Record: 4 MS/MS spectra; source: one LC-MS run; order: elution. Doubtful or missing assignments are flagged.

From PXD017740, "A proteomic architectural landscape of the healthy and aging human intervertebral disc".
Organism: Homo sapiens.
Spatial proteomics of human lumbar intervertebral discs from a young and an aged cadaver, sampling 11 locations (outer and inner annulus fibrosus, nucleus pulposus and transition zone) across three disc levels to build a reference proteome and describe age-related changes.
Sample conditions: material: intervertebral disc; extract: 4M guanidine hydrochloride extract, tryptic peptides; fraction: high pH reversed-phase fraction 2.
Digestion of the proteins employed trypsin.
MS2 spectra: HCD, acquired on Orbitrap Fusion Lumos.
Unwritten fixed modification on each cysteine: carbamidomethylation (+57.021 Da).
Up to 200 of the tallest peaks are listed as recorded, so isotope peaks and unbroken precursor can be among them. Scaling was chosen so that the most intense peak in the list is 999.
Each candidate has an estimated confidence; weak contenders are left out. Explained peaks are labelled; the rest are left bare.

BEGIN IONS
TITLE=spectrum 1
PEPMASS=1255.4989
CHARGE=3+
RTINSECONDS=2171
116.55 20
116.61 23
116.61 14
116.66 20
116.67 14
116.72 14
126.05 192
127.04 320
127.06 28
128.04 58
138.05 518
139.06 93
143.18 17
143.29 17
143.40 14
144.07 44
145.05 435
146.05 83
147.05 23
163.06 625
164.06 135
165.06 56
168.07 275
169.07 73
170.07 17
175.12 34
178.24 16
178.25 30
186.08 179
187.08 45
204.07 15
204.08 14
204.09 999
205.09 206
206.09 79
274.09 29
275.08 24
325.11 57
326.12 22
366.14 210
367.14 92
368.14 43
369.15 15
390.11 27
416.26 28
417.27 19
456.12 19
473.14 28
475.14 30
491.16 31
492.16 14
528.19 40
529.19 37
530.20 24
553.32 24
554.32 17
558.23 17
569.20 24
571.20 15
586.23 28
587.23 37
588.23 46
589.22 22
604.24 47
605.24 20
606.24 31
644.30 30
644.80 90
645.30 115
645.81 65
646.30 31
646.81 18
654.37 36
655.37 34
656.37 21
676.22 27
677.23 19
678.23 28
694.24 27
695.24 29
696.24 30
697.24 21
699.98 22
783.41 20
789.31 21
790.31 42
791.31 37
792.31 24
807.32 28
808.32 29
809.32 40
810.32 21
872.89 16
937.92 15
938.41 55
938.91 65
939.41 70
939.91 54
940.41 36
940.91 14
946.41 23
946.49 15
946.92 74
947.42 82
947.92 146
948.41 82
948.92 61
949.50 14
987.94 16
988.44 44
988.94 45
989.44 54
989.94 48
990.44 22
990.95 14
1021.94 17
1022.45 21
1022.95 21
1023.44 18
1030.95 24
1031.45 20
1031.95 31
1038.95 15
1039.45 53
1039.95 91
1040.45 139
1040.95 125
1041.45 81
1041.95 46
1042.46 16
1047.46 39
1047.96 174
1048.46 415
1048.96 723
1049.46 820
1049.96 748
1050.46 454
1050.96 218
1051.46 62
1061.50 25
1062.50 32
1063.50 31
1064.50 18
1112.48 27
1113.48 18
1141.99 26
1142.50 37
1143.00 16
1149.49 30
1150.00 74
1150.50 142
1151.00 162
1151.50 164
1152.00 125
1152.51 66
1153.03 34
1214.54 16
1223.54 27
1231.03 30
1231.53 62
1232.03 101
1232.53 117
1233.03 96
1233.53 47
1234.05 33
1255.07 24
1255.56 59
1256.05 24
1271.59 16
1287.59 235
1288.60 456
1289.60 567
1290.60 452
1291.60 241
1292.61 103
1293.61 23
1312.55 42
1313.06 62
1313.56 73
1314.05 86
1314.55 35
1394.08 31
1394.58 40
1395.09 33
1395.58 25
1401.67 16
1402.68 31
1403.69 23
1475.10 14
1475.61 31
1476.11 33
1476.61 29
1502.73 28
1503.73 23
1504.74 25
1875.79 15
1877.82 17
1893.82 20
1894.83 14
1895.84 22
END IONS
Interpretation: unidentified

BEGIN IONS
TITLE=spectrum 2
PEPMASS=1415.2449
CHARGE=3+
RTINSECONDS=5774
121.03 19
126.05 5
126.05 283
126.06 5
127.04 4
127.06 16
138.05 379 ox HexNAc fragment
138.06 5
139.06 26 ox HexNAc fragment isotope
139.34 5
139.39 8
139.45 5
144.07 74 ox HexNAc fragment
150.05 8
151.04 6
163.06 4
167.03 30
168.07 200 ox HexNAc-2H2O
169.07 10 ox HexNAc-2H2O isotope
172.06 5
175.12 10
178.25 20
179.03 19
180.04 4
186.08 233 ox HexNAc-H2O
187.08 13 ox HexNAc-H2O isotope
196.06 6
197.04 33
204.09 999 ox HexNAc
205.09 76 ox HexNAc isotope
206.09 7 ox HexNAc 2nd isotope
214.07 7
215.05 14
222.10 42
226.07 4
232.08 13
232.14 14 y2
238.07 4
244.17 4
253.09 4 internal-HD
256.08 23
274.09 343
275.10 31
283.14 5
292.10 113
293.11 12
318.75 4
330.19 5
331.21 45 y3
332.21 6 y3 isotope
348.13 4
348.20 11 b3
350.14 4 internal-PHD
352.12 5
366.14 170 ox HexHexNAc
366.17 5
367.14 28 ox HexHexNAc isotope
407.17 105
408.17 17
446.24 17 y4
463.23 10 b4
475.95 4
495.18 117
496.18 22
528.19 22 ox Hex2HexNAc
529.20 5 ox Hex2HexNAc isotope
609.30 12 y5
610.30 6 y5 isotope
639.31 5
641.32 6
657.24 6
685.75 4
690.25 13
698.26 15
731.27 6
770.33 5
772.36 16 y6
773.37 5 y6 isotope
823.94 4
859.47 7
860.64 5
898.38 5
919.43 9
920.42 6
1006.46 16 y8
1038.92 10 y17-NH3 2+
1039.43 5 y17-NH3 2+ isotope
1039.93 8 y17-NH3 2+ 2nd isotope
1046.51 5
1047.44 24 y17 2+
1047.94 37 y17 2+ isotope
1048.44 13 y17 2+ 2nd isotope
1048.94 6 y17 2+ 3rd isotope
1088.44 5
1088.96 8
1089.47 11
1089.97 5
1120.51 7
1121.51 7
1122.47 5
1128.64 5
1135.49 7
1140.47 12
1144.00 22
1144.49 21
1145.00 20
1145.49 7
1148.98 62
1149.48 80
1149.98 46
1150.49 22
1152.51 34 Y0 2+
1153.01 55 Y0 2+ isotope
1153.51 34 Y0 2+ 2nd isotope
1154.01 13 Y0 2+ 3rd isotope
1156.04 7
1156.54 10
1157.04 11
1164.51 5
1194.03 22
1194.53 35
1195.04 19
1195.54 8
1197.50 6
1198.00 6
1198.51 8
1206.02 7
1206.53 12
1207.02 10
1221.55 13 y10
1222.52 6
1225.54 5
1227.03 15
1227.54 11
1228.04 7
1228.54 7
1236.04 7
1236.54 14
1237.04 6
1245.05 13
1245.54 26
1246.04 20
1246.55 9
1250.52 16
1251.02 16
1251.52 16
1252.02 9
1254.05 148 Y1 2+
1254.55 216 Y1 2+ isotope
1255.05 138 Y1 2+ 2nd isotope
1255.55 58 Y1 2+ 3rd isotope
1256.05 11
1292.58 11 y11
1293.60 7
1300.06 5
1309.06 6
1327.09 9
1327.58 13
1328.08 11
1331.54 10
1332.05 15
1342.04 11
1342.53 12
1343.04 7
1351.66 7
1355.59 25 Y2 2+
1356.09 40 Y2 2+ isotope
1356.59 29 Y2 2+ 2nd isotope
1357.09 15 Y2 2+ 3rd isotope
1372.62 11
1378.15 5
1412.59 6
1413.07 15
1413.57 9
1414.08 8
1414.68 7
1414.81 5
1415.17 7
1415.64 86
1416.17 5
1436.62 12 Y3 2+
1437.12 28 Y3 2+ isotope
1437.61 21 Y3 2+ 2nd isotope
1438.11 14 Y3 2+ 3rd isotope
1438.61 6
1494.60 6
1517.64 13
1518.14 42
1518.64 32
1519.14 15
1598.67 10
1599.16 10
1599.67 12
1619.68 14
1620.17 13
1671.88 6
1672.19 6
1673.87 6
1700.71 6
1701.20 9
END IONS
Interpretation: LPHDCFQNATNSFYYDVGR, glycosylated (about 1940 Da of glycan, composition uncertain) 0.90

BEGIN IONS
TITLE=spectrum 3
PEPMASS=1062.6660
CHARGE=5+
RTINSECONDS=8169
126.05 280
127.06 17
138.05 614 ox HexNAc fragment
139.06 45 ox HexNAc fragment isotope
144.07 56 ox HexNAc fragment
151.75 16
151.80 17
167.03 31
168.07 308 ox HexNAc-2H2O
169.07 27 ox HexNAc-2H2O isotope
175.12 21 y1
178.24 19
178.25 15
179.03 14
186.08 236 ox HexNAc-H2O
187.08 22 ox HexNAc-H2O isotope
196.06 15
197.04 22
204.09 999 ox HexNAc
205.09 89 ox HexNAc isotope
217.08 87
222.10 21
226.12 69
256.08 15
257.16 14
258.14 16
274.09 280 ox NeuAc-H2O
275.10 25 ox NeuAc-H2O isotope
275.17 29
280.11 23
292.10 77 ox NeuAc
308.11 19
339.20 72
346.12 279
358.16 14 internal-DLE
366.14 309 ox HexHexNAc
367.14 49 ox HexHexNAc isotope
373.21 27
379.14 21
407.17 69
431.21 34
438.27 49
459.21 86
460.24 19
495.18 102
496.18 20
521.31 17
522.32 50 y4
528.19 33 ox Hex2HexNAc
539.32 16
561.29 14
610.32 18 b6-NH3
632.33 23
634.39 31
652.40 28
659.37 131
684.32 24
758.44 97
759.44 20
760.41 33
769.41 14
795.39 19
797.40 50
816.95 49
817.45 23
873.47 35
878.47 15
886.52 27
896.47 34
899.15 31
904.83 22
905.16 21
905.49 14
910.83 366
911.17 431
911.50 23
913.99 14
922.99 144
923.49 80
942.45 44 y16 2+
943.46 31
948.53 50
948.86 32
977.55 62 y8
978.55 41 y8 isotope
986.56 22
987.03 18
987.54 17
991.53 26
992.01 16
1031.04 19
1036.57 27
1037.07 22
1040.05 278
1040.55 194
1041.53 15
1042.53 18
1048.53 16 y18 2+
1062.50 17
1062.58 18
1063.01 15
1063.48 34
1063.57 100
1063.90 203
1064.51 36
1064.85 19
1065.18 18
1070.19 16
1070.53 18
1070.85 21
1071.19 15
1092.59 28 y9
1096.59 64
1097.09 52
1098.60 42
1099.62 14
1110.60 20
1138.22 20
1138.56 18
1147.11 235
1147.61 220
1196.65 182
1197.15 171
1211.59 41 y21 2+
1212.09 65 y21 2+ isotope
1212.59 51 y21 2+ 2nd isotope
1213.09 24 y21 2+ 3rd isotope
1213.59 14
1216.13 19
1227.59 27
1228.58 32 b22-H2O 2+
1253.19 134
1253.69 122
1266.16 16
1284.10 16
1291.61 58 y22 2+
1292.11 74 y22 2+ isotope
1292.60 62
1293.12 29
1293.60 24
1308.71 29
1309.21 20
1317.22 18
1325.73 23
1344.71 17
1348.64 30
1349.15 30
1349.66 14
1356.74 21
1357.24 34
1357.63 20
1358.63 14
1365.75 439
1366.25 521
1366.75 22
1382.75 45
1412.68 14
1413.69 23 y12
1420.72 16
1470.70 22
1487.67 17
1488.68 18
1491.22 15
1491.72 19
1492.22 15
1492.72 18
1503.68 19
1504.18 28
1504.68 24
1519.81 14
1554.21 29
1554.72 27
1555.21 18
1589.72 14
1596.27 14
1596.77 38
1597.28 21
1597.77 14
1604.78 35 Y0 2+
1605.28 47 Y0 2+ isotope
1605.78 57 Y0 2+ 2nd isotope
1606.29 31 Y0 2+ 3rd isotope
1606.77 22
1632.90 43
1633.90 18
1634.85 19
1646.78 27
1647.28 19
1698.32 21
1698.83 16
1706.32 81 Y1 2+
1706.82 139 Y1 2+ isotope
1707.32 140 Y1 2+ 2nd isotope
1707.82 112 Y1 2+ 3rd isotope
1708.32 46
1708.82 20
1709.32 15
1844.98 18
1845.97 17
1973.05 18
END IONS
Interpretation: INGTQICPNDLVAFHDFSSDLENVPHLR with an N-glycan of about 2101 Da, composition not settled 0.90

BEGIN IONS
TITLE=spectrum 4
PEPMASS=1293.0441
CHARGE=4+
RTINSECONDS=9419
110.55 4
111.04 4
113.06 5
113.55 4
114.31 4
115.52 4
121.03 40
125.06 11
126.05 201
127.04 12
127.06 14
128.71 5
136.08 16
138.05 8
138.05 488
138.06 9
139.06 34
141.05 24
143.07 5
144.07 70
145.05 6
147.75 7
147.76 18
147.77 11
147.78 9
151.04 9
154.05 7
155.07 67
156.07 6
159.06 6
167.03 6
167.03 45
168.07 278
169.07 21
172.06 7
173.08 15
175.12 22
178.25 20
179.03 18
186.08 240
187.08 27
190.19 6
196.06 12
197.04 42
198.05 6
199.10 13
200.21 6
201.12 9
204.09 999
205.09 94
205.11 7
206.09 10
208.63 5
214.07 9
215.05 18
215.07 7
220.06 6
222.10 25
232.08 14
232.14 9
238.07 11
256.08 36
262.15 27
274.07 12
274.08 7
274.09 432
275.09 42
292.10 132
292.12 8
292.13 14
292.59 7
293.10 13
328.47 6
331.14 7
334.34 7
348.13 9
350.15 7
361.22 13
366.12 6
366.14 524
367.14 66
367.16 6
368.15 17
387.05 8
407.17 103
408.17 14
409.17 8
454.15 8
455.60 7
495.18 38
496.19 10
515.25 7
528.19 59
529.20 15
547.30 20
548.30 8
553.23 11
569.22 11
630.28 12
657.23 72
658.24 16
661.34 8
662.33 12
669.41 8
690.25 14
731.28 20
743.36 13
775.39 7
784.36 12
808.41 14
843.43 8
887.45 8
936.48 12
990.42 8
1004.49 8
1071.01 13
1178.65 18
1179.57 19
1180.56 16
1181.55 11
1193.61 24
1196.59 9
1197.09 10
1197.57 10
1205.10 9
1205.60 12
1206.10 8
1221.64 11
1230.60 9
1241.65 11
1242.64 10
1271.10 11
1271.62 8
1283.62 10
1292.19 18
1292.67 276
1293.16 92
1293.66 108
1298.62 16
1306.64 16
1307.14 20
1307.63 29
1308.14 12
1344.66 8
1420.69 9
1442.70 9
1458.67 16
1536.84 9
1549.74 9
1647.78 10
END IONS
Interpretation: unassigned